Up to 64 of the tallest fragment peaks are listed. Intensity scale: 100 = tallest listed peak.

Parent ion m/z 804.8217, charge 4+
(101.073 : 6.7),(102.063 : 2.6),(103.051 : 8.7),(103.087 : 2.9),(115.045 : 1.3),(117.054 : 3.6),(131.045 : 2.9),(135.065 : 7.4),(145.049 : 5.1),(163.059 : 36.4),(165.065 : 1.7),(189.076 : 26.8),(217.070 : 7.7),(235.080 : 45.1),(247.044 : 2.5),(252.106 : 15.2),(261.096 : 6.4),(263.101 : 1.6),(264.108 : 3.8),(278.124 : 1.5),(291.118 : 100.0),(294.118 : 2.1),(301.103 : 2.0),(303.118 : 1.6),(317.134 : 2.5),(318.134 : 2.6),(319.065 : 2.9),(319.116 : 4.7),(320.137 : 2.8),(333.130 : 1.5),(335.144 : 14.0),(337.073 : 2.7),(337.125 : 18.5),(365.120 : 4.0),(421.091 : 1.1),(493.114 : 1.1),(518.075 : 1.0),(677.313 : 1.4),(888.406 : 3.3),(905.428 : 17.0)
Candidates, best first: not identified
Neutral mass: 3215.258 Da

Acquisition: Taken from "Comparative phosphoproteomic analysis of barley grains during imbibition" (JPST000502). Experimental condition: organism: Hordeum vulgare; strain: Golden Promise; material: embryo; extract: phosphopeptide enrichment (HAMMOC, titania). Enzymatic digestion was performed using trypsin. Analysis was carried out on TripleTOF 5600.